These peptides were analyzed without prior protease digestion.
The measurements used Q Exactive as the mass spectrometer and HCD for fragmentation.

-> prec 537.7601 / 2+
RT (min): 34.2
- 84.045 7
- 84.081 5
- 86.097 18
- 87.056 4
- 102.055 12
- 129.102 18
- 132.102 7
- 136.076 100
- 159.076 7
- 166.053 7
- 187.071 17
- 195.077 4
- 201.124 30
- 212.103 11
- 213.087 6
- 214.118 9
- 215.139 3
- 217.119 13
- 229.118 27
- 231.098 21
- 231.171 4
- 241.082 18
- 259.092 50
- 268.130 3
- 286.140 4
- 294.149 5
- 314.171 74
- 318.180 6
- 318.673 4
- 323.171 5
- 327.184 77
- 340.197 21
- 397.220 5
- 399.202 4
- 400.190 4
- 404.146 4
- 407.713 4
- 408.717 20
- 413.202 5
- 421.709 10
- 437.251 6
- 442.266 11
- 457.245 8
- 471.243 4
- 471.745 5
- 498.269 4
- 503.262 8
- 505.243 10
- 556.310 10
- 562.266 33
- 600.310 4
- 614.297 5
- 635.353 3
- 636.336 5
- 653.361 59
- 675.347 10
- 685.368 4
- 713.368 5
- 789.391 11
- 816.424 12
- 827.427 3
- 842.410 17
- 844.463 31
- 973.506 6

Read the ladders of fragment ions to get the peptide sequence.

For precursor m/z 537.7601 and charge 2+: neutral mass 1073.506 Da.

Here is the y series, read from the C-terminus and starting from water plus a proton (19.018):
y2 217.119: +198.101 = tentatively P + T, order unknown
y3 314.171: +97.052 = P
y4 442.266: +128.095 = K
y5 556.310: +114.044 = N
y6 653.361: +97.051 = P
y7 816.424: +163.063 = Y
Remainder from the last y ion to MH+: 258.09 = a mass that would fit E + E

That gives <gap 258.09>YPNKP<gap 198.101>; these steps do not settle the rest.

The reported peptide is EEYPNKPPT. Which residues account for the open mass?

- EE: calculated 258.085, observed 258.09
- PT: calculated 198.100, observed 198.101
Calculated mass 1073.503 Da; observed 1073.506 Da.

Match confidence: confident
Assigned peaks:
ion	m/z
E-H2O immonium	84.045
K-NH3 immonium	84.081
N immonium	87.056
a1	102.055
Y immonium	136.076
int PN	212.103
y2	217.119
a2	231.098
b2-H2O	241.082
b2	259.092
y3	314.171
y6-H2O^2+	318.180
y6-NH3^2+	318.673
y6^2+	327.184
int PNK	340.197
b3-H2O	404.146
y7^2+	408.717
int PNKP	437.251
y4	442.266
int YPNK	503.262
y5	556.310
y6-H2O	635.353
y6-NH3	636.336
y6	653.361
y7	816.424
Likely also present: GEVNLGPNKM[Oxidation] (2+), giving y1 166.053, b2 187.071, b3 286.140, y2 294.149, y4 505.243, y5 562.266, y6 675.347, y7 789.391